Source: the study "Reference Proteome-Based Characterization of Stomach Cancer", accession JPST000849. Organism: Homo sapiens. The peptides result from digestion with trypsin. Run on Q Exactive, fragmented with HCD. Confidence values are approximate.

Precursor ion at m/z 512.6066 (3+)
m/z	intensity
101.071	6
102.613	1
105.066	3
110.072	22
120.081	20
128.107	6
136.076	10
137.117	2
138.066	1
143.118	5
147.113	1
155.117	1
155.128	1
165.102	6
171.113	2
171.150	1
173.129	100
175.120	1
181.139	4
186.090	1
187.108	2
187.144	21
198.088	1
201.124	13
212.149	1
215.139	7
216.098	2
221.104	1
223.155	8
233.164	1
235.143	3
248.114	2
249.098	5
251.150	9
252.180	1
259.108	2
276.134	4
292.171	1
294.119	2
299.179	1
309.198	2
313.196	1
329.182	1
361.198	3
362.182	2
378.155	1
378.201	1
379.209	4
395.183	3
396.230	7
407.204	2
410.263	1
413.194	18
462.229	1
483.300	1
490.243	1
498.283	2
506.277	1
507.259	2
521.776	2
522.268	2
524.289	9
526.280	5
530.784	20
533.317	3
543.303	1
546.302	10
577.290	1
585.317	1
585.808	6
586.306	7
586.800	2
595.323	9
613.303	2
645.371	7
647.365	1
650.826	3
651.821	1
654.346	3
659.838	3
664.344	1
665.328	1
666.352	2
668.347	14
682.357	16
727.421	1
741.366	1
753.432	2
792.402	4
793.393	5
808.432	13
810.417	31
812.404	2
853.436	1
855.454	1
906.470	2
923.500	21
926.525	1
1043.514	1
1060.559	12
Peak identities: 101.071 immonium Q; 110.072 immonium H; 120.081 immonium F; 173.129 a2; 181.139 y1; 198.088 int(QS-H2O); 201.124 b2; 216.098 int(QS); 223.155 int(HI-CO); 251.150 int(HI); 276.134 int(FQ); 292.171 y2-NH3; 309.198 y2; 329.182 int(IQS); 379.209 int(QHI); 396.230 y3; 413.194 int(FQH); 506.277 y4-H2O; 507.259 y4-NH3; 521.776 y9-H2O^2; 522.268 y9-NH3^2; 524.289 y4; 526.280 int(IFQH); 530.784 y9^2; 585.808 y10-H2O^2; 586.306 y10-H2O^2 isotope; 595.323 y5; 659.838 y11-NH3^2; 664.344 y6-H2O; 665.328 y6-NH3; 668.347 y11^2; 682.357 y6; 792.402 y7-H2O; 793.393 y7-NH3; 810.417 y7; 906.470 y8-NH3; 923.500 y8; 1060.559 y9
Best hit: SIFQHIQSAQSQR(+6)
Confidence: confident, 99%
Chemical formula: C59[13C]6H104N22O21
Error: +2.1 ppm
Intensity explained: 69%
Bonds covered: 10 of 12
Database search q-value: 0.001
Protein match: Thyroid hormone receptor-associated protein 3 (THRAP3, Q9Y2W1)